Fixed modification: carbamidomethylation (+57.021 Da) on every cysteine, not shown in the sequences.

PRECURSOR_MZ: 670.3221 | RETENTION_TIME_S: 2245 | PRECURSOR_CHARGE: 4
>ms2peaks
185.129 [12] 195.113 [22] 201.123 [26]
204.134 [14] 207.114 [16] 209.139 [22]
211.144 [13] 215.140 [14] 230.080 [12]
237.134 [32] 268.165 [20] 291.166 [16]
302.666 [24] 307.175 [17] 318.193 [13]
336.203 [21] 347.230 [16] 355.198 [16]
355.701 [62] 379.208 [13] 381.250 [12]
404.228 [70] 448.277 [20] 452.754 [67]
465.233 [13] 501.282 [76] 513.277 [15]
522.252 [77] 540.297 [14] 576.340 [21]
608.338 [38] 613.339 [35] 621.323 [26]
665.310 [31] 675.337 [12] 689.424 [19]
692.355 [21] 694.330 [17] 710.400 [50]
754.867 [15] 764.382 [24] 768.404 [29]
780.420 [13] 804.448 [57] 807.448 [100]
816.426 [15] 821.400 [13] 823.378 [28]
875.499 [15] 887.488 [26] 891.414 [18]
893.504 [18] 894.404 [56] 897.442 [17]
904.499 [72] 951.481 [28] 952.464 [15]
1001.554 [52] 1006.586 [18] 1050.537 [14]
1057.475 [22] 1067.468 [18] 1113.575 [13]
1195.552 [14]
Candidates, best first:
  HVVFGEVESGEDVVKDMEAVGSSSGK (prob. 0.99)
Formula: C113H180N30O43S; Precursor error: +1.9 ppm; Bonds covered: 15 of 25; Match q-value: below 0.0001; Protein: Peptidyl-prolyl cis-trans isomerase (EmuJ_000920600, A0A068YAK8); Protein positions: 123-148; Taxon: Echinococcus multilocularis
Labelled peaks:
* 204.13 = y2 +GK
* 291.17 = y3 +S
* 465.23 = y5 +SS
* 522.25 = y6 +G
* 621.32 = y7 +V
* 692.36 = y8 +A
* 821.40 = y9 +E
* 1067.47 = y11 +DM
* 1195.55 = y12 +K
* 754.87 = y15²⁺ +DVV
* 891.41 = y18²⁺ +SGE
* 237.13 = b2 +HV
* 336.20 = b3 +V
* 540.30 = b5 +FG
* 768.40 = b7 +EV
* 897.44 = b8 +E
* 675.34 = y8-NH3
* 318.19 = b3-H2O
* 209.14 = a2

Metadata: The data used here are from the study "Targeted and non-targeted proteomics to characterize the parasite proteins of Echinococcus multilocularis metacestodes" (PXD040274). Species: Echinococcus multilocularis. Sample conditions: material: metacestode vesicle tissue; method: nanoLC C18, Q Exactive, data-dependent label-free. enzyme=trypsin. Tandem mass spectra were obtained by HCD.